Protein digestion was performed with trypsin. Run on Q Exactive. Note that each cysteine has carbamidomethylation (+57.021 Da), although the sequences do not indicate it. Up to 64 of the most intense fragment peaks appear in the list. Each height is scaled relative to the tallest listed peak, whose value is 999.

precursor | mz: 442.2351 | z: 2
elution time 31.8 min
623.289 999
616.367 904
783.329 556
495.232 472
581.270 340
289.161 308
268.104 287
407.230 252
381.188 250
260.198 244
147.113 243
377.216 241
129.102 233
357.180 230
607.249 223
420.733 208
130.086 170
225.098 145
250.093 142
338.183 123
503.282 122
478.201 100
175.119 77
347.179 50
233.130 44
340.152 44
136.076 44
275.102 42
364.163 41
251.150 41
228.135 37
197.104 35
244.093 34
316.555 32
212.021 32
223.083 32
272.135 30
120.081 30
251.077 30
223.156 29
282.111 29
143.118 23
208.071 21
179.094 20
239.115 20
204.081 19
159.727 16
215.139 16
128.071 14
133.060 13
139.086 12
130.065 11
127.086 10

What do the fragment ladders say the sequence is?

Precursor m/z 442.2351, charge 2+, neutral mass 882.456 Da.

We read the y series from the C-terminus, starting from water plus a proton (19.018):
y1 147.113: +128.095 = K
y2 260.198: +113.085 = L/I
y4 503.282: +243.084 = maybe D + Q, or E + N, or G + W; order not shown
y5 616.367: +113.085 = L/I
Delta mass, final y ion to intact peptide (MH+): 267.10 = an unread stretch

b series, read from the N-terminus, starting from a proton (1.007):
b(n) 268.104: +267.097 = an unread stretch
b(n) 381.188: +113.084 = L/I
b(n) 495.232: +114.044 = N
From the end of the b ladder to the whole peptide (MH+, less water): 370.22 = an unread stretch

Across the two ladders, b 495.232 to the complement of y 260.198: 129.04 = E

Sequence with mass gaps: {267.097}LNELK. I and L are not distinguished.

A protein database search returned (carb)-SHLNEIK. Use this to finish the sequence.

(carb)-SH accounts for the 267.097 gap (calc. 267.097).
The whole peptide comes to 882.456 Da, against 882.456 measured.

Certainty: good, 90%
Fragment assignments:
y5+ 616.367
b4+ 495.232
b2+ 268.104
b3+ 381.188
y2+ 260.198
y1+ 147.113
y6++ 377.216
y1-H2O+ 129.102
LNE internal 357.180
b5-NH3+ 607.249
y1-NH3+ 130.086
b2-H2O+ 250.093
y4+ 503.282
b4-NH3+ 478.201
HL internal 251.150
LN internal 228.135
NE internal 244.093
HL-CO internal 223.156
b4-H2O++ 239.115